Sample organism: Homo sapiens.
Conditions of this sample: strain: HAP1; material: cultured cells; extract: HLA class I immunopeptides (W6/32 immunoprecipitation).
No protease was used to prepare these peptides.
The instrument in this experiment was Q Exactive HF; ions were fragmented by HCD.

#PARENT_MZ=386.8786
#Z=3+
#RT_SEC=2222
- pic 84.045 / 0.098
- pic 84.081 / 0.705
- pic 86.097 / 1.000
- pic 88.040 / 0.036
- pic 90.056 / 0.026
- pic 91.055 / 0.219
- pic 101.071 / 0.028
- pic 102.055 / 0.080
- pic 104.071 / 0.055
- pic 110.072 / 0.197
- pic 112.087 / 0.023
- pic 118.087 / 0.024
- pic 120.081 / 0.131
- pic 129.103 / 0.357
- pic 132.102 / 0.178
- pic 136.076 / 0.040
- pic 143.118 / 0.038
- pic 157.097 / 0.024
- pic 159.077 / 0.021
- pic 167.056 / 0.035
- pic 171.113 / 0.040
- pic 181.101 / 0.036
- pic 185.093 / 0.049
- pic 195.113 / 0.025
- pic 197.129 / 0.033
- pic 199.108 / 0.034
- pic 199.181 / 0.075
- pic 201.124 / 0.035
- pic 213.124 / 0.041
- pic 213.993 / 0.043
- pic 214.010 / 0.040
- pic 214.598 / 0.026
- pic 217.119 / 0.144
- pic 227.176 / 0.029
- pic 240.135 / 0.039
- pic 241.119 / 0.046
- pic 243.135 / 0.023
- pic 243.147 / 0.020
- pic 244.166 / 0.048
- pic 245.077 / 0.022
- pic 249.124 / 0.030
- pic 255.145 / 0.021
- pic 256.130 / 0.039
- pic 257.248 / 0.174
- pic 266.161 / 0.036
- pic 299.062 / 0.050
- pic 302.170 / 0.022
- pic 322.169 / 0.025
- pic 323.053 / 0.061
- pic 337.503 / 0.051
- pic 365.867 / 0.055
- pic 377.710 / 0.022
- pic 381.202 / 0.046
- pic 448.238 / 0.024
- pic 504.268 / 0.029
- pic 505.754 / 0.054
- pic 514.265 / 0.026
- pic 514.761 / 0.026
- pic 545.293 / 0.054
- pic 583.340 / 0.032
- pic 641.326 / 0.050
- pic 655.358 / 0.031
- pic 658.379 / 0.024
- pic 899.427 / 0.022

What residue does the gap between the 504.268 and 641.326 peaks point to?
Gap of 137.058 observed, consistent with residue mass 137.059 for histidine (H).

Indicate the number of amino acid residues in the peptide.
Residues: 9.

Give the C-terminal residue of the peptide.
Leucine or isoleucine (L/I).

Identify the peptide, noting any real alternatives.
1) KEFLHKEDI	98%

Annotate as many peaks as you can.
132.102: y1, 504.268: y4, 641.326: y5, 377.710: y6^2, 655.358: b5, 514.265: b8^2, 240.135: b2-H2O, 241.119: b2-NH3, 448.238: b7-NH3^2, 505.754: b8-NH3^2, 381.202: precursor-NH3^3, 84.045: E-H2O immonium, 84.081: K-NH3 immonium, 86.097: L/I immonium, 88.040: D immonium, 102.055: E immonium, 110.072: H immonium, 120.081: F immonium

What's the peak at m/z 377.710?
The peak at m/z 377.710 comes from y6^2, that is, the last 6 residues (LHKEDI), charge 2+.

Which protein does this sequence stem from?
Zinc finger protein 16 (ZNF16, P17020), residues 74 to 82.

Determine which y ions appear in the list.
y1, y4, y5 and y6.